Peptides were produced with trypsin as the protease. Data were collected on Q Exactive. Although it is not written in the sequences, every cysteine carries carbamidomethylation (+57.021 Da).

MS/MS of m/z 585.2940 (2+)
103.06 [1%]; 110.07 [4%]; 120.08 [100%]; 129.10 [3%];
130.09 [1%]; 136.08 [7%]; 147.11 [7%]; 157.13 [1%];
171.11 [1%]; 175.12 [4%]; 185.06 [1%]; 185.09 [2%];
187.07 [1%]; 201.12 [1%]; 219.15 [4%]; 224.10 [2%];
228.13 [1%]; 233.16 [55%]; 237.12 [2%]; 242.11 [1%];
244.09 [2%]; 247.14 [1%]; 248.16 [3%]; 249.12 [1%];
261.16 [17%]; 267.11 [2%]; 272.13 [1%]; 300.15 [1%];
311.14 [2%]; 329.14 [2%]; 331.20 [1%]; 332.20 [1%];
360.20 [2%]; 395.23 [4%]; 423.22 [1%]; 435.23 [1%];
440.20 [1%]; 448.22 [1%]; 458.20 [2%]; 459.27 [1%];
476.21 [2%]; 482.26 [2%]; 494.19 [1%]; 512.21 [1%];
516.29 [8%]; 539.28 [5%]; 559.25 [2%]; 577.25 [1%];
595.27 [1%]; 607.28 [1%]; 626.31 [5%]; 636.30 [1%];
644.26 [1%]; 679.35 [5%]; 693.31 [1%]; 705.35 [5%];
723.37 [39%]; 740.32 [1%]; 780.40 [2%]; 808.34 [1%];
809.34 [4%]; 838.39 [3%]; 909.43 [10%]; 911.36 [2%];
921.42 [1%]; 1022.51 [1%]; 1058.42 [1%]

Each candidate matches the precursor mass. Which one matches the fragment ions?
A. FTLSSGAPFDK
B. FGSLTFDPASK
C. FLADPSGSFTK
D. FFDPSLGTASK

C; FLADPSGSFTK. Matching b and y ions: 3 for A, 2 for B, 12 for C and 2 for D.

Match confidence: high
Ion assignments: {"120.08": "immonium F", "129.10": "y1-H2O", "130.09": "y1-NH3", "147.11": "y1", "185.09": "internal PS", "187.07": "internal AD", "224.10": "internal PSG-H2O", "233.16": "a2", "242.11": "internal PSG", "248.16": "y2", "249.12": "internal FT", "261.16": "b2", "300.15": "internal LAD", "329.14": "internal PSGS", "332.20": "b3", "395.23": "y3", "476.21": "internal PSGSF", "482.26": "y4", "539.28": "y5", "626.31": "y6", "705.35": "y7-H2O", "723.37": "y7", "838.39": "y8", "909.43": "y9", "1022.51": "y10"}